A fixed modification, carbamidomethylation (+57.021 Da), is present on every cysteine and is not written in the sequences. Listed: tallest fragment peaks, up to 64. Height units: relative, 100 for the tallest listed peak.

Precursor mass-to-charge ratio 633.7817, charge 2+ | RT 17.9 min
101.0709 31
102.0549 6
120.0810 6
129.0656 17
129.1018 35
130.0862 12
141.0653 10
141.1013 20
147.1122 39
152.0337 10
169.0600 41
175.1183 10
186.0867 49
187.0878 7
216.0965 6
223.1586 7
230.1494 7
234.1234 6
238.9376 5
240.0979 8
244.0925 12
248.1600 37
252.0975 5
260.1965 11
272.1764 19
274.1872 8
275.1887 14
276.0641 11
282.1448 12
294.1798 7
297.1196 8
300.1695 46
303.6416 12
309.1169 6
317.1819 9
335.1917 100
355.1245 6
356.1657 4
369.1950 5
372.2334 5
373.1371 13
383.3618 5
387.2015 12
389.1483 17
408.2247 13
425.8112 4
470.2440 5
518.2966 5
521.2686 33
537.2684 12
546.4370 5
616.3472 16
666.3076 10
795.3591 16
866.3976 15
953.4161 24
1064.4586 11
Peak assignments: 101.0709 = imm. Q; 102.0549 = imm. E; 120.0810 = imm. F; 129.1018 = y1-H2O; 130.0862 = y1-NH3; 147.1122 = y1; 169.0600 = b2-NH3; 186.0867 = b2; 187.0878 = b2 isotope; 294.1798 = y2; 297.1196 = b3-NH3; 355.1245 = internal EEN-H2O; 373.1371 = internal EEN; 408.2247 = y3; 537.2684 = y4; 666.3076 = y5; 795.3591 = y6; 866.3976 = y7; 953.4161 = y8; 1064.4586 = y9-NH3
Peptide: GQQSAEEENFK 99%
PTMs: none
Elemental formula: C52H79N15O22
Calculated monoisotopic mass: 1265.5524 Da
Explained intensity: 41%
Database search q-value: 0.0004
From protein: Mortality factor 4-like protein 2 (MORF4L2, Q15014)
Neutral mass: 1265.549 Da
Residues the ladder does not order: G1-Q2

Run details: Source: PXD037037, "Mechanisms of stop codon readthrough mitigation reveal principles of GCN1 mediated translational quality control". Species in the dataset: Caenorhabditis elegans and Homo sapiens. Enzymatic digestion was performed using trypsin. The peptide ions were fragmented by HCD; the mass spectrometer was Q Exactive HF.